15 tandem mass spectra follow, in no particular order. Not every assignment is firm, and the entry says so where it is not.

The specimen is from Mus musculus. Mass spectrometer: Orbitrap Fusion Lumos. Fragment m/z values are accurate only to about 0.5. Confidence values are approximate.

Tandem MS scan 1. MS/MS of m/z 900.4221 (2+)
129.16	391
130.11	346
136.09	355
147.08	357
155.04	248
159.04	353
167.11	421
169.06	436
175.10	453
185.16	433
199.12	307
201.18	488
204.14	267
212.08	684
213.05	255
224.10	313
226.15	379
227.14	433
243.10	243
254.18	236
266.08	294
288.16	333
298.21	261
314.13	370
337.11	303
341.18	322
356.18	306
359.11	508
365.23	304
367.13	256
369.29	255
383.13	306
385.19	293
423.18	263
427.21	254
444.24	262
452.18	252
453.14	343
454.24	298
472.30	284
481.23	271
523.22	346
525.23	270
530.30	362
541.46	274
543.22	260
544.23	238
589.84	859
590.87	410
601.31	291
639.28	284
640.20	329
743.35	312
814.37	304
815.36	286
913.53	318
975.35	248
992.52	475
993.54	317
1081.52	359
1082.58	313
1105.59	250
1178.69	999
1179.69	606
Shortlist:
1. DLS[Phospho]PGAPPAVAAAAPEER with an M+1 precursor (prob. 0.99)
Ions assigned:
129.16	391	n/a
130.11	346	n/a
136.09	355	n/a
147.08	357	n/a
155.04	248	n/a
159.04	353	n/a
167.11	421	n/a
169.06	436	n/a
175.10	453	y1
185.16	433	n/a
199.12	307	n/a
201.18	488	a2
204.14	267	n/a
212.08	684	n/a
213.05	255	n/a
224.10	313	n/a
226.15	379	n/a
227.14	433	n/a
243.10	243	n/a
254.18	236	n/a
266.08	294	n/a
288.16	333	n/a
298.21	261	b3-H3PO4
314.13	370	n/a
337.11	303	n/a
341.18	322	n/a
356.18	306	n/a
359.11	508	n/a
365.23	304	n/a
367.13	256	n/a
369.29	255	n/a
383.13	306	n/a
385.19	293	n/a
423.18	263	n/a
427.21	254	n/a
444.24	262	n/a
452.18	252	b5-H3PO4
453.14	343	n/a
454.24	298	n/a
472.30	284	n/a
481.23	271	n/a
523.22	346	b6-H3PO4
525.23	270	n/a
530.30	362	y4
541.46	274	y11++
543.22	260	n/a
544.23	238	n/a
589.84	859	y12++
590.87	410	n/a
601.31	291	y5
639.28	284	n/a
640.20	329	n/a
743.35	312	y7
814.37	304	y8
815.36	286	n/a
913.53	318	y9
975.35	248	n/a
992.52	475	n/a
993.54	317	n/a
1081.52	359	y11
1082.58	313	y11 M+1
1105.59	250	n/a
1178.69	999	y12
1179.69	606	y12 M+1

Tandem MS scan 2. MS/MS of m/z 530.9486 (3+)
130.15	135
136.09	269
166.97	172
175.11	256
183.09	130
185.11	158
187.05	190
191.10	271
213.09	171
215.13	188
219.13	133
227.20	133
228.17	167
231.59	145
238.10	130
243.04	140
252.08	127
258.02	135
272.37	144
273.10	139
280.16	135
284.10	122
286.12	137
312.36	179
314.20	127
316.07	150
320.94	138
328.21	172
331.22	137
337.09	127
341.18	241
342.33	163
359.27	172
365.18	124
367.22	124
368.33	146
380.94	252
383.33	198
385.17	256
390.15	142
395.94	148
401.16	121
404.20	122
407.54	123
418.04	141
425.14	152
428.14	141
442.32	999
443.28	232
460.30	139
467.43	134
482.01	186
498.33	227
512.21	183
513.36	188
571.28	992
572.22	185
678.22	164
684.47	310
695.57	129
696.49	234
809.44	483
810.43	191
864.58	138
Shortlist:
1. AFLS[Phospho]PPTLLEGPLR (prob. 0.95)
Ions assigned:
130.15	135	n/a
136.09	269	n/a
166.97	172	n/a
175.11	256	y1
183.09	130	n/a
185.11	158	n/a
187.05	190	n/a
191.10	271	a2
213.09	171	n/a
215.13	188	n/a
219.13	133	b2
227.20	133	n/a
228.17	167	n/a
231.59	145	n/a
238.10	130	n/a
243.04	140	n/a
252.08	127	n/a
258.02	135	n/a
272.37	144	n/a
273.10	139	n/a
280.16	135	n/a
284.10	122	n/a
286.12	137	n/a
312.36	179	n/a
314.20	127	b3-H2O
316.07	150	n/a
320.94	138	n/a
328.21	172	n/a
331.22	137	n/a
337.09	127	n/a
341.18	241	n/a
342.33	163	n/a
359.27	172	n/a
365.18	124	n/a
367.22	124	y3-H2O
368.33	146	n/a
380.94	252	n/a
383.33	198	n/a
385.17	256	y3
390.15	142	n/a
395.94	148	n/a
401.16	121	b4-H3PO4
404.20	122	n/a
407.54	123	n/a
418.04	141	n/a
425.14	152	n/a
428.14	141	n/a
442.32	999	y4
443.28	232	y4 M+1
460.30	139	n/a
467.43	134	n/a
482.01	186	n/a
498.33	227	n/a
512.21	183	n/a
513.36	188	n/a
571.28	992	y5
572.22	185	y5 M+1
678.22	164	n/a
684.47	310	y6
695.57	129	n/a
696.49	234	n/a
809.44	483	b8-H3PO4
810.43	191	b8-H3PO4 M+1
864.58	138	n/a

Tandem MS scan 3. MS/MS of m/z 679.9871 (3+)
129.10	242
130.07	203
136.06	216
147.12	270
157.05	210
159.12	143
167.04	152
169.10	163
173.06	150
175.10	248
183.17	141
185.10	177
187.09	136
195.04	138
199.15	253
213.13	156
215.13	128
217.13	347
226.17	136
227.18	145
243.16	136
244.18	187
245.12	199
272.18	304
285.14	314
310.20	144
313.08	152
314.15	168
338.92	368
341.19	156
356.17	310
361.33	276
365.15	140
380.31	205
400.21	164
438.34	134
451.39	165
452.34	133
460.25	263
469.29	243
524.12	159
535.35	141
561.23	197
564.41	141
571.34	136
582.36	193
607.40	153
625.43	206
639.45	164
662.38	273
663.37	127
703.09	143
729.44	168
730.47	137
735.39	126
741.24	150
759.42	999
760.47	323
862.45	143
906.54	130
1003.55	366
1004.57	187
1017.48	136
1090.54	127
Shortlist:
1. FHALSS[Phospho]PQSPFPTTPTSR (prob. 0.65)
2. FHALS[Phospho]SPQSPFPTTPTSR (prob. 0.25)
3. FHALSSPQS[Phospho]PFPTTPTSR (prob. 0.05)
The doubt is over which residue is modified.
Ions assigned, assuming the first:
129.10	242	n/a
130.07	203	n/a
136.06	216	n/a
147.12	270	n/a
157.05	210	n/a
159.12	143	n/a
167.04	152	n/a
169.10	163	n/a
173.06	150	n/a
175.10	248	y1
183.17	141	n/a
185.10	177	n/a
187.09	136	n/a
195.04	138	n/a
199.15	253	n/a
213.13	156	n/a
215.13	128	n/a
217.13	347	n/a
226.17	136	n/a
227.18	145	n/a
243.16	136	n/a
244.18	187	y2-H2O
245.12	199	y2-NH3
272.18	304	n/a
285.14	314	b2
310.20	144	n/a
313.08	152	n/a
314.15	168	n/a
338.92	368	n/a
341.19	156	n/a
356.17	310	b3
361.33	276	n/a
365.15	140	n/a
380.31	205	y7++
400.21	164	n/a
438.34	134	n/a
451.39	165	n/a
452.34	133	n/a
460.25	263	y4
469.29	243	b4
524.12	159	n/a
535.35	141	n/a
561.23	197	y5
564.41	141	n/a
571.34	136	n/a
582.36	193	n/a
607.40	153	n/a
625.43	206	n/a
639.45	164	n/a
662.38	273	y6
663.37	127	y6 M+1
703.09	143	n/a
729.44	168	n/a
730.47	137	n/a
735.39	126	n/a
741.24	150	n/a
759.42	999	y7
760.47	323	y7 M+1
862.45	143	n/a
906.54	130	y8
1003.55	366	y9
1004.57	187	y9 M+1
1017.48	136	n/a
1090.54	127	y10

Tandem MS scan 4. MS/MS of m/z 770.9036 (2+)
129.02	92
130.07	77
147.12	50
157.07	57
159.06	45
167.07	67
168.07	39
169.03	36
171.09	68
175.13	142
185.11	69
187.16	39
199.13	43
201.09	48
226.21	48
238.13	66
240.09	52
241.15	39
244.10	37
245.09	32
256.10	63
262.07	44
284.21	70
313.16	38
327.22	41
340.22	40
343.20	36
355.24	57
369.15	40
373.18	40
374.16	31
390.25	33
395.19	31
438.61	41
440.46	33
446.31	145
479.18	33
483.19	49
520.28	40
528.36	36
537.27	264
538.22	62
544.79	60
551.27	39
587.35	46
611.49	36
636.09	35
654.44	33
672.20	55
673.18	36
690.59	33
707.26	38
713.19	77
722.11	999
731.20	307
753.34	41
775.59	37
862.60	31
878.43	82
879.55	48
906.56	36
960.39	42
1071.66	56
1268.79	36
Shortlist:
1. VALAAGS[Phospho]PTRPPPAR (prob. 0.98)
Ions assigned:
129.02	92	n/a
130.07	77	n/a
147.12	50	n/a
157.07	57	y1-H2O
159.06	45	n/a
167.07	67	n/a
168.07	39	n/a
169.03	36	n/a
171.09	68	b2
175.13	142	y1
185.11	69	n/a
187.16	39	n/a
199.13	43	n/a
201.09	48	n/a
226.21	48	n/a
238.13	66	n/a
240.09	52	n/a
241.15	39	n/a
244.10	37	n/a
245.09	32	n/a
256.10	63	a3
262.07	44	n/a
284.21	70	b3
313.16	38	n/a
327.22	41	a4
340.22	40	n/a
343.20	36	y3
355.24	57	b4
369.15	40	n/a
373.18	40	n/a
374.16	31	n/a
390.25	33	n/a
395.19	31	n/a
438.61	41	n/a
440.46	33	n/a
446.31	145	y8++
479.18	33	n/a
483.19	49	b6
520.28	40	y5-NH3
528.36	36	n/a
537.27	264	y5
538.22	62	y5 M+1
544.79	60	y11-H3PO4++
551.27	39	n/a
587.35	46	n/a
611.49	36	n/a
636.09	35	n/a
654.44	33	n/a
672.20	55	n/a
673.18	36	n/a
690.59	33	n/a
707.26	38	n/a
713.19	77	n/a
722.11	999	precursor-H3PO4++
731.20	307	n/a
753.34	41	n/a
775.59	37	n/a
862.60	31	n/a
878.43	82	n/a
879.55	48	n/a
906.56	36	b10-H3PO4
960.39	42	n/a
1071.66	56	n/a
1268.79	36	b14-H3PO4

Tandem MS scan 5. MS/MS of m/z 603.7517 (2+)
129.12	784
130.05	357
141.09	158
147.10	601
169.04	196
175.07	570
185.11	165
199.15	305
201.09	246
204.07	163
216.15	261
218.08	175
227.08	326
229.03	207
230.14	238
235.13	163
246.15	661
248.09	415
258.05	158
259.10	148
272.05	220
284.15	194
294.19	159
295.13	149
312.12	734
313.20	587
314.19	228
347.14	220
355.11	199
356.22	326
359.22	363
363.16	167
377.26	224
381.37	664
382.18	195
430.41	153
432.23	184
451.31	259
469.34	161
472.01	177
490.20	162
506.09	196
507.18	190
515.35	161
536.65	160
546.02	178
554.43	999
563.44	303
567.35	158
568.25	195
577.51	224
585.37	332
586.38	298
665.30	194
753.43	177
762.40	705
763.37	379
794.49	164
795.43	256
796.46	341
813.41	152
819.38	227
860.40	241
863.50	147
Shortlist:
1. MNTPSQS[Phospho]PHK (prob. 0.90)
2. MNTPS[Phospho]QSPHK (prob. 0.05)
The doubt is over which residue is modified.
Ions assigned, assuming the first:
129.12	784	y1-H2O
130.05	357	n/a
141.09	158	n/a
147.10	601	y1
169.04	196	n/a
175.07	570	n/a
185.11	165	n/a
199.15	305	n/a
201.09	246	n/a
204.07	163	n/a
216.15	261	n/a
218.08	175	a2
227.08	326	n/a
229.03	207	b2-NH3
230.14	238	n/a
235.13	163	n/a
246.15	661	b2
248.09	415	n/a
258.05	158	n/a
259.10	148	n/a
272.05	220	n/a
284.15	194	y2
294.19	159	n/a
295.13	149	n/a
312.12	734	n/a
313.20	587	n/a
314.19	228	n/a
347.14	220	b3
355.11	199	n/a
356.22	326	n/a
359.22	363	n/a
363.16	167	n/a
377.26	224	n/a
381.37	664	y3
382.18	195	y3 M+1
430.41	153	n/a
432.23	184	n/a
451.31	259	n/a
469.34	161	n/a
472.01	177	n/a
490.20	162	n/a
506.09	196	n/a
507.18	190	n/a
515.35	161	n/a
536.65	160	n/a
546.02	178	n/a
554.43	999	precursor-H3PO4++
563.44	303	n/a
567.35	158	n/a
568.25	195	n/a
577.51	224	n/a
585.37	332	n/a
586.38	298	n/a
665.30	194	y6-H3PO4
753.43	177	n/a
762.40	705	y7-H3PO4
763.37	379	y6
794.49	164	n/a
795.43	256	n/a
796.46	341	n/a
813.41	152	n/a
819.38	227	n/a
860.40	241	y7
863.50	147	y8-H3PO4

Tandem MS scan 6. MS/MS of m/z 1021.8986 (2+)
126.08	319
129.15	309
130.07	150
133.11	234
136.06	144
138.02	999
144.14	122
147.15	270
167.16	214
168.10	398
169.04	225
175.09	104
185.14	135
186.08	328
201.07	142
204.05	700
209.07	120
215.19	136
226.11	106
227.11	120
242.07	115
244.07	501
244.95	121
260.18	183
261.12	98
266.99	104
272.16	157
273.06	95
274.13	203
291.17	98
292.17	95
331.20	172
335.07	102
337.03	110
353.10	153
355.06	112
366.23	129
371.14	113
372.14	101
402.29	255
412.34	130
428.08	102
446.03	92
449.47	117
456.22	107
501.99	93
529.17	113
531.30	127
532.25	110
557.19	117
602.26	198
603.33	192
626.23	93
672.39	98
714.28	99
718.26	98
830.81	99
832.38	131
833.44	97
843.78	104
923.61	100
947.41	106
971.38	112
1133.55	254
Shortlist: none found

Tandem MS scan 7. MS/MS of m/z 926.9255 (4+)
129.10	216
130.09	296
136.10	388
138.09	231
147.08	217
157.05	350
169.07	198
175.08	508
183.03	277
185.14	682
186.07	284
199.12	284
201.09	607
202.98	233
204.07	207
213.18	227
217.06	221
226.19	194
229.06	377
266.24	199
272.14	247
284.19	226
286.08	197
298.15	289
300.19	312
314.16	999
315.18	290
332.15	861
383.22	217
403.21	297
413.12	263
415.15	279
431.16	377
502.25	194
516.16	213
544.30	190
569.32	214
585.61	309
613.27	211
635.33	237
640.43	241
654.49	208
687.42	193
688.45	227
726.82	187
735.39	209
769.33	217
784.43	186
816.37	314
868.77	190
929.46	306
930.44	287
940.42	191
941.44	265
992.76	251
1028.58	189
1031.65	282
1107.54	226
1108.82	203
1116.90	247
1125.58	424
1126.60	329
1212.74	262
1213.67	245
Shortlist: no reliable match

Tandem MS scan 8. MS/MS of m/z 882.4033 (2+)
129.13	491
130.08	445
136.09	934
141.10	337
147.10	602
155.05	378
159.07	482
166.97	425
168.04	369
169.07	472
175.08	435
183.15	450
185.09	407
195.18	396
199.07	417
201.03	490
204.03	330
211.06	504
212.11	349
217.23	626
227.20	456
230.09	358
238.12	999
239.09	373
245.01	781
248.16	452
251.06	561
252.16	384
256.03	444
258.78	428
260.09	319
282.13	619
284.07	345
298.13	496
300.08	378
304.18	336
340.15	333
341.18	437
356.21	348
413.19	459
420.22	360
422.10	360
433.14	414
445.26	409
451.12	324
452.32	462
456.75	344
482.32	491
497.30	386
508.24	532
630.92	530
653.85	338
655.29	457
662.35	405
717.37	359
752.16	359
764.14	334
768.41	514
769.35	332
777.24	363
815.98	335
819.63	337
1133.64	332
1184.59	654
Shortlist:
1. MLS[Phospho]PASSLELFMETK (prob. 0.95)
Ions assigned:
129.13	491	y1-H2O
130.08	445	n/a
136.09	934	n/a
141.10	337	n/a
147.10	602	y1
155.05	378	n/a
159.07	482	n/a
166.97	425	n/a
168.04	369	n/a
169.07	472	n/a
175.08	435	n/a
183.15	450	n/a
185.09	407	n/a
195.18	396	n/a
199.07	417	n/a
201.03	490	n/a
204.03	330	n/a
211.06	504	n/a
212.11	349	n/a
217.23	626	a2
227.20	456	n/a
230.09	358	n/a
238.12	999	n/a
239.09	373	n/a
245.01	781	b2
248.16	452	y2
251.06	561	n/a
252.16	384	n/a
256.03	444	n/a
258.78	428	n/a
260.09	319	n/a
282.13	619	n/a
284.07	345	n/a
298.13	496	n/a
300.08	378	n/a
304.18	336	n/a
340.15	333	n/a
341.18	437	n/a
356.21	348	n/a
413.19	459	n/a
420.22	360	n/a
422.10	360	n/a
433.14	414	n/a
445.26	409	n/a
451.12	324	n/a
452.32	462	n/a
456.75	344	n/a
482.32	491	b5-H3PO4
497.30	386	n/a
508.24	532	y4
630.92	530	n/a
653.85	338	n/a
655.29	457	y5
662.35	405	n/a
717.37	359	n/a
752.16	359	n/a
764.14	334	n/a
768.41	514	y6
769.35	332	n/a
777.24	363	n/a
815.98	335	n/a
819.63	337	n/a
1133.64	332	n/a
1184.59	654	y10

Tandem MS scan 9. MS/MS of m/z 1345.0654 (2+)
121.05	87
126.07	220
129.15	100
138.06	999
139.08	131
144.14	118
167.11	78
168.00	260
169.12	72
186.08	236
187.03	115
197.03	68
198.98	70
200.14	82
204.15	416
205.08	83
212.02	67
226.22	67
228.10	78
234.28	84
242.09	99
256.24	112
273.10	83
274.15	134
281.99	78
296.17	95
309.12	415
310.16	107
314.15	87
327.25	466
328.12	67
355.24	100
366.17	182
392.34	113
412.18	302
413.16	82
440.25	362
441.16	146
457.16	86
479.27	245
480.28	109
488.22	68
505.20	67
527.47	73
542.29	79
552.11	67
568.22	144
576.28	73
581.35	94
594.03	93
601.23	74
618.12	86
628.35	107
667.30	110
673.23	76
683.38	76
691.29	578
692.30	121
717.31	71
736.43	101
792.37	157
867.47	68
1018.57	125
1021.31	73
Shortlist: none found

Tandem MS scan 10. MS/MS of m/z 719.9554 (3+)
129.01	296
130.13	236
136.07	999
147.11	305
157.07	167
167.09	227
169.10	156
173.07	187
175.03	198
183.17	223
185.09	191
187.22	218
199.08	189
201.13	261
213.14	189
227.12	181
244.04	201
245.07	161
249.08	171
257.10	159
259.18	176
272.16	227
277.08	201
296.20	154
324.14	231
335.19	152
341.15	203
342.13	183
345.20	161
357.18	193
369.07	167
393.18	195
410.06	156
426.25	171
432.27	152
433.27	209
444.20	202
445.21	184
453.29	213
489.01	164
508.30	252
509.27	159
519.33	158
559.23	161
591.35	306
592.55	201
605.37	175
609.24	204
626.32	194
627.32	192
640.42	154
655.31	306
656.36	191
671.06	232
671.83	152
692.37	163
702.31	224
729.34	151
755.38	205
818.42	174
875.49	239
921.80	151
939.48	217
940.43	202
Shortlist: not identified

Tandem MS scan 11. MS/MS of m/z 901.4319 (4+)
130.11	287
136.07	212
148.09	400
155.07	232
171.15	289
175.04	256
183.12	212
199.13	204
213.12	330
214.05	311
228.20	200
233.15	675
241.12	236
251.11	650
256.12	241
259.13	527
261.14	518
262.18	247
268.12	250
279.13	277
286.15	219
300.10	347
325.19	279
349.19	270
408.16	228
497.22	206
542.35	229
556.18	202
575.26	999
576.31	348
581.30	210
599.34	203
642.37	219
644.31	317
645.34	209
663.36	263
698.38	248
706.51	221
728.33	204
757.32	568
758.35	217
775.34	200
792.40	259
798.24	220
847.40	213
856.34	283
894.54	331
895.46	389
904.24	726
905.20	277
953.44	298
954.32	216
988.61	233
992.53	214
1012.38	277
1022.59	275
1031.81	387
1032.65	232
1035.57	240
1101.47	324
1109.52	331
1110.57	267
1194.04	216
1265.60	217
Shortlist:
1. LFLGDQTVNLPTSGPGTPDSIEGVSQHLS[Phospho]PESSR (prob. 0.98)
Ions assigned:
130.11	287	n/a
136.07	212	n/a
148.09	400	n/a
155.07	232	n/a
171.15	289	n/a
175.04	256	y1
183.12	212	n/a
199.13	204	n/a
213.12	330	n/a
214.05	311	n/a
228.20	200	n/a
233.15	675	a2
241.12	236	n/a
251.11	650	n/a
256.12	241	n/a
259.13	527	n/a
261.14	518	b2
262.18	247	n/a
268.12	250	n/a
279.13	277	n/a
286.15	219	n/a
300.10	347	n/a
325.19	279	n/a
349.19	270	y3
408.16	228	n/a
497.22	206	n/a
542.35	229	n/a
556.18	202	n/a
575.26	999	y5
576.31	348	y5 M+1
581.30	210	n/a
599.34	203	n/a
642.37	219	n/a
644.31	317	y6-H3PO4
645.34	209	n/a
663.36	263	n/a
698.38	248	n/a
706.51	221	n/a
728.33	204	n/a
757.32	568	y7-H3PO4 or b7-H2O
758.35	217	n/a
775.34	200	b7
792.40	259	n/a
798.24	220	n/a
847.40	213	n/a
856.34	283	n/a
894.54	331	y8-H3PO4
895.46	389	n/a
904.24	726	y17-H3PO4++ or y16++
905.20	277	n/a
953.44	298	n/a
954.32	216	n/a
988.61	233	b9
992.53	214	y8
1012.38	277	n/a
1022.59	275	y9-H3PO4
1031.81	387	y19++ or y20-H3PO4++
1032.65	232	n/a
1035.57	240	n/a
1101.47	324	b10
1109.52	331	n/a
1110.57	267	n/a
1194.04	216	n/a
1265.60	217	y12-H3PO4

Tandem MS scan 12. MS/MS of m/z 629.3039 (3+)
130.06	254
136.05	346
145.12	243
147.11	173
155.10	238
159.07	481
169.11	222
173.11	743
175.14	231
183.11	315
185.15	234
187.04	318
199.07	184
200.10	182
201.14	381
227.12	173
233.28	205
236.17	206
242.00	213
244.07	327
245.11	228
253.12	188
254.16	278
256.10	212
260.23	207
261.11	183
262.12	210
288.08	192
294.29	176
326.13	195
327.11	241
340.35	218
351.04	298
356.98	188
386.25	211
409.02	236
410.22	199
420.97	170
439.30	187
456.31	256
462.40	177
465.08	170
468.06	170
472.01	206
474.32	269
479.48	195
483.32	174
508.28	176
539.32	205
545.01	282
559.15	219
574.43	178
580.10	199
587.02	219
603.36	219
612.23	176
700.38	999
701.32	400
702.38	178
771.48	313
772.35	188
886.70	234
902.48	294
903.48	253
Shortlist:
1. SLVGT[Phospho]PYWMAPEVISR (prob. 0.95)
Ions assigned:
130.06	254	n/a
136.05	346	Y immonium
145.12	243	n/a
147.11	173	n/a
155.10	238	n/a
159.07	481	W immonium
169.11	222	n/a
173.11	743	a2
175.14	231	y1
183.11	315	b2-H2O
185.15	234	n/a
187.04	318	n/a
199.07	184	n/a
200.10	182	n/a
201.14	381	b2
227.12	173	n/a
233.28	205	n/a
236.17	206	n/a
242.00	213	n/a
244.07	327	n/a
245.11	228	n/a
253.12	188	n/a
254.16	278	n/a
256.10	212	n/a
260.23	207	n/a
261.11	183	n/a
262.12	210	y2
288.08	192	n/a
294.29	176	n/a
326.13	195	n/a
327.11	241	n/a
340.35	218	n/a
351.04	298	n/a
356.98	188	n/a
386.25	211	y7++
409.02	236	n/a
410.22	199	n/a
420.97	170	n/a
439.30	187	n/a
456.31	256	y4-H2O
462.40	177	n/a
465.08	170	n/a
468.06	170	n/a
472.01	206	n/a
474.32	269	y4
479.48	195	n/a
483.32	174	n/a
508.28	176	n/a
539.32	205	n/a
545.01	282	y9++ or b10-H3PO4++
559.15	219	n/a
574.43	178	n/a
580.10	199	n/a
587.02	219	n/a
603.36	219	y5
612.23	176	n/a
700.38	999	y6
701.32	400	y6 M+1
702.38	178	n/a
771.48	313	y7
772.35	188	y7 M+1
886.70	234	n/a
902.48	294	y8
903.48	253	n/a

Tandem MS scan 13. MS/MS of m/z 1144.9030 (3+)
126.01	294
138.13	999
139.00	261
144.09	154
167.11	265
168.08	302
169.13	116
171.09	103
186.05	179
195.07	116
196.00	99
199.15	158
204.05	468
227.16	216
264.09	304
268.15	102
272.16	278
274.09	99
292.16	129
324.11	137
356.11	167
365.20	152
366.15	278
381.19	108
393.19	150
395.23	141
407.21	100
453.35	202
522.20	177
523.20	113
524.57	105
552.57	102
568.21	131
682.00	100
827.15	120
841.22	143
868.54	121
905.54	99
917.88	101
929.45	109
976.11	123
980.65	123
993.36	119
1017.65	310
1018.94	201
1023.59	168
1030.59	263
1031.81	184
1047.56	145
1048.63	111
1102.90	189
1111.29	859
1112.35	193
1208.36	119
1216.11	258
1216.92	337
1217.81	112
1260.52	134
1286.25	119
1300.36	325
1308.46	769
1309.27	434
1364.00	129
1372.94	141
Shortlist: no reliable match

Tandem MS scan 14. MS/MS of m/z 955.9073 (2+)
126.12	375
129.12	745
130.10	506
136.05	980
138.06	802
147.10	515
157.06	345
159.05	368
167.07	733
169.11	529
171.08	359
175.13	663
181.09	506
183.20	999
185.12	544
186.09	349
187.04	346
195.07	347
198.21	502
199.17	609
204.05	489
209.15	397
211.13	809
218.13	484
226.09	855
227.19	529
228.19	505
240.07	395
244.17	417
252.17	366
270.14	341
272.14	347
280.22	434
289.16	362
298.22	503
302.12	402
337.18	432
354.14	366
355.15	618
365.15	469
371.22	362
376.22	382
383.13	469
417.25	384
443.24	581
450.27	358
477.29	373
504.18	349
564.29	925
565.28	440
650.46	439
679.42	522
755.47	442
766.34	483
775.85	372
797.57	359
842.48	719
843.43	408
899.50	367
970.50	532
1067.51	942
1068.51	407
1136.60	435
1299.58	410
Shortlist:
1. ESSPLYS[Phospho]PGFSDSTSAAK (prob. 0.85)
2. ESS[Phospho]PLYSPGFSDSTSAAK (prob. 0.10)
The doubt is over which residue is modified.
Ions assigned, assuming the first:
126.12	375	n/a
129.12	745	y1-H2O
130.10	506	n/a
136.05	980	Y immonium
138.06	802	n/a
147.10	515	y1
157.06	345	n/a
159.05	368	n/a
167.07	733	n/a
169.11	529	n/a
171.08	359	n/a
175.13	663	n/a
181.09	506	n/a
183.20	999	n/a
185.12	544	n/a
186.09	349	n/a
187.04	346	n/a
195.07	347	n/a
198.21	502	n/a
199.17	609	n/a
204.05	489	n/a
209.15	397	n/a
211.13	809	n/a
218.13	484	y2
226.09	855	n/a
227.19	529	n/a
228.19	505	n/a
240.07	395	n/a
244.17	417	n/a
252.17	366	n/a
270.14	341	n/a
272.14	347	n/a
280.22	434	n/a
289.16	362	y3
298.22	503	n/a
302.12	402	n/a
337.18	432	n/a
354.14	366	n/a
355.15	618	n/a
365.15	469	n/a
371.22	362	n/a
376.22	382	y4
383.13	469	b4-H2O
417.25	384	n/a
443.24	581	n/a
450.27	358	n/a
477.29	373	y5
504.18	349	n/a
564.29	925	y6
565.28	440	y6 M+1
650.46	439	n/a
679.42	522	y7
755.47	442	n/a
766.34	483	y8
775.85	372	n/a
797.57	359	n/a
842.48	719	n/a
843.43	408	n/a
899.50	367	n/a
970.50	532	y10
1067.51	942	y11
1068.51	407	y11 M+1
1136.60	435	y12-H3PO4
1299.58	410	y13-H3PO4

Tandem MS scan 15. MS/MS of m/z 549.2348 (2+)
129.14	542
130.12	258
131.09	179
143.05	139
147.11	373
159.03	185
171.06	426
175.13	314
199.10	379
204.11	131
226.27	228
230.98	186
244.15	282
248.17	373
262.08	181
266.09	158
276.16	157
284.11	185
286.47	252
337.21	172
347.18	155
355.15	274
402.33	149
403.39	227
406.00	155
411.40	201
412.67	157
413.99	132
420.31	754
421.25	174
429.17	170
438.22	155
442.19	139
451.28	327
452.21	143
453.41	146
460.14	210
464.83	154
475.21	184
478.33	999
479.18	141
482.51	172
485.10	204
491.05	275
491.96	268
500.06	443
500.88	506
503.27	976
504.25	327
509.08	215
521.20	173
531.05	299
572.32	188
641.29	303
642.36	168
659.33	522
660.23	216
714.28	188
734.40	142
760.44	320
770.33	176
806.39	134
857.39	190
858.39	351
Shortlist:
1. AAPTSS[Phospho]PGSSR (prob. 0.95)
Ions assigned:
129.14	542	n/a
130.12	258	n/a
131.09	179	n/a
143.05	139	b2
147.11	373	n/a
159.03	185	n/a
171.06	426	n/a
175.13	314	y1
199.10	379	n/a
204.11	131	n/a
226.27	228	n/a
230.98	186	n/a
244.15	282	y2-H2O
248.17	373	n/a
262.08	181	y2
266.09	158	n/a
276.16	157	n/a
284.11	185	n/a
286.47	252	n/a
337.21	172	n/a
347.18	155	n/a
355.15	274	n/a
402.33	149	n/a
403.39	227	n/a
406.00	155	n/a
411.40	201	n/a
412.67	157	n/a
413.99	132	n/a
420.31	754	n/a
421.25	174	n/a
429.17	170	n/a
438.22	155	n/a
442.19	139	n/a
451.28	327	n/a
452.21	143	n/a
453.41	146	n/a
460.14	210	n/a
464.83	154	n/a
475.21	184	n/a
478.33	999	y9++
479.18	141	n/a
482.51	172	n/a
485.10	204	n/a
491.05	275	n/a
491.96	268	n/a
500.06	443	precursor-H3PO4++
500.88	506	n/a
503.27	976	y5
504.25	327	y5 M+1
509.08	215	n/a
521.20	173	n/a
531.05	299	n/a
572.32	188	y6-H3PO4
641.29	303	n/a
642.36	168	n/a
659.33	522	y7-H3PO4
660.23	216	y7-H3PO4 M+1
714.28	188	n/a
734.40	142	n/a
760.44	320	y8-H3PO4
770.33	176	n/a
806.39	134	n/a
857.39	190	y9-H3PO4
858.39	351	y8